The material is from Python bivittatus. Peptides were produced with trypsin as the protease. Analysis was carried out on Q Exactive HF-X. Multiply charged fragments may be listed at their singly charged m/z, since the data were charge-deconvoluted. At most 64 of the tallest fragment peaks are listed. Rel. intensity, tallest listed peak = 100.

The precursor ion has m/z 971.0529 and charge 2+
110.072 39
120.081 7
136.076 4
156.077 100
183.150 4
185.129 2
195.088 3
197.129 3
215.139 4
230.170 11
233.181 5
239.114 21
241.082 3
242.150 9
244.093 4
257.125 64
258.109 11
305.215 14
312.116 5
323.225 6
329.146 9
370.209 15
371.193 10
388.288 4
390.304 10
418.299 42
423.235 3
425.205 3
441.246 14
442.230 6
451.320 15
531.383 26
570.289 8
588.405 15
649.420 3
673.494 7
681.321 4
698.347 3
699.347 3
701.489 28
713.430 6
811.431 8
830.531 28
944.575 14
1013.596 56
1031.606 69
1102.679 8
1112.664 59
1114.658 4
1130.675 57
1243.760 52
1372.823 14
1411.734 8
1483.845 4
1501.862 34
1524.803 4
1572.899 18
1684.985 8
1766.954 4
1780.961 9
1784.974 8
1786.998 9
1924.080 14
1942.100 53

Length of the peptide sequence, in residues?
15 residues.

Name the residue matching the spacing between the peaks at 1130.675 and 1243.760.
The interval measures 113.085 and matches leucine or isoleucine (L/I), residue mass 113.084.

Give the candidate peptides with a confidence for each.
(tmtpro)-LLGLENSVLQEALTH 0.99

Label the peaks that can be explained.
156.077: y_1
257.125: y_2
370.209: y_3
441.246: y_4
570.289: y_5
698.347: y_6
811.431: y_7
418.299: b_1
531.383: b_2
588.405: b_3
701.489: b_4
830.531: b_5
944.575: b_6
1031.606: b_7
1130.675: b_8
1243.760: b_9
1684.985: b_13
239.114: y_2-H2O
423.235: y_4-H2O
681.321: y_6-NH3
1013.596: b_7-H2O
1112.664: b_8-H2O
1483.845: b_11-NH3
390.304: a_1
673.494: a_4
1102.679: a_8
185.129: internal AL
197.129: internal LT-H2O
215.139: internal LT
242.150: internal LQ
244.093: internal EN
258.109: internal QE
329.146: internal QEA
371.193: internal LQE
442.230: internal LQEA
110.072: H immonium
305.215: tag ion

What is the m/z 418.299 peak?
The m/z 418.299 peak is b_1, meaning the first residue (L), charge 1+.

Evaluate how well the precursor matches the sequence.
Theoretical m/z = 971.0524, thus error = +0.5 ppm.

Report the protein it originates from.
Unconventional myosin-Ic (MYO1C, A0A9F2R652), residues 306 to 320.

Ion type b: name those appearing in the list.
b1, b2, b3, b4, b5, b6, b7, b8, b9 and b13.